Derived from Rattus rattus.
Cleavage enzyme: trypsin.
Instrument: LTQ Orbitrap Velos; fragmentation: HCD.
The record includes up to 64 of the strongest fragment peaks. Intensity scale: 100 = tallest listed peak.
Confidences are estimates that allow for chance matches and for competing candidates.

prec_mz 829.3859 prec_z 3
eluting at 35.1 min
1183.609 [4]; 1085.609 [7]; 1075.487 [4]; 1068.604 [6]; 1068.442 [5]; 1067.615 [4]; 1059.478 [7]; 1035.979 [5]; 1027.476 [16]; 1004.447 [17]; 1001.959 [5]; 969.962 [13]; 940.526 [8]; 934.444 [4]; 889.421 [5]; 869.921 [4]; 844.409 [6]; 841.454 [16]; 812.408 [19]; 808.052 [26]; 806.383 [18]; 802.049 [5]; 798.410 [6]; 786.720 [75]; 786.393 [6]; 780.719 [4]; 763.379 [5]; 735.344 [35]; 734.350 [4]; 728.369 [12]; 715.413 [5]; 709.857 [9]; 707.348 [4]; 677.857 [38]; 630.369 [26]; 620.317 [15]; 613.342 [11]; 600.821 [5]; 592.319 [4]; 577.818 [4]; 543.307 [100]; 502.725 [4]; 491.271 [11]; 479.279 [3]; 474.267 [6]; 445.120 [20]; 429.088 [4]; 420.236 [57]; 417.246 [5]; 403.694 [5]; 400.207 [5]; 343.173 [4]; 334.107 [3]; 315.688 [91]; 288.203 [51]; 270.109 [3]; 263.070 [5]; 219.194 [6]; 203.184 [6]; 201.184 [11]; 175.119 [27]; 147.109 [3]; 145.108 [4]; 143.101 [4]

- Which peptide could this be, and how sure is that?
  (itraq8)-DAEDAM(ox)DAM(ox)DGAVLDGRELR (99%)

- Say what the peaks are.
  y1 175.119
int. M(ox)D 263.070
y2 288.203
y5++ 315.688
int. DAM(ox) 334.107
int. GRE 343.173
y3 417.246
b1 420.236
y8++ 479.279
y10++ 543.307
a3 592.319
y11++ 600.821
y5-NH3 613.342
b3 620.317
y5 630.369
y13-CH4SO++ 677.857
a4 707.348
y13++ 709.857
y6-NH3 728.369
b4 735.344
b5 806.383
prec-CH4SO+++ 808.052
y7-NH3 841.454
b6-CH4SO 889.421
y8-NH3 940.526
b7-CH4SO 1004.447
b7 1068.442
b8-CH4SO 1075.487
y10 1085.609
y11-NH3 1183.609